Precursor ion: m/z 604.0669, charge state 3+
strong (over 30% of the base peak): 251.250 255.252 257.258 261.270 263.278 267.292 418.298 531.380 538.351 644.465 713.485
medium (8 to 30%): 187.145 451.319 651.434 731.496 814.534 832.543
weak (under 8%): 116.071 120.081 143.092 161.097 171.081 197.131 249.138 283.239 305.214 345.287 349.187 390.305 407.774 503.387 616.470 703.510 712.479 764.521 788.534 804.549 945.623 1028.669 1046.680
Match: [TMTpro]-LLLSTLTLLSK[TMTpro]
Assignment confidence: almost certain, 99%
Formula: C72[13C]14H154N14[15N]4O22 | Share of listed intensity explained: 38% | Residues the ladder does not order: none
Annotated peaks: 531.380 b2, 538.351 y2, 644.465 b3, 713.485 b4-H2O, 418.298 b1, 731.496 b4, 814.534 b5-H2O, 651.434 y3, 832.543 b5, 451.319 y1, 305.214 whole tag, 1046.680 b7, 1028.669 b7-H2O, 804.549 a5, 764.521 y4, 503.387 a2, 616.470 a3, 390.305 a1, 945.623 b6

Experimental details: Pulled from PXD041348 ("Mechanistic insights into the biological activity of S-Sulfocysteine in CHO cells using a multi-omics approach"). Material from Cricetulus griseus was analysed. Experimental condition: run type: fraction series; strain: CHO-K1 GS; material: cells; extract: tryptic peptides, high pH reversed-phase fraction; fraction: fraction 4. Digestion was done with trypsin. Instrument for these spectra: timsTOF Pro.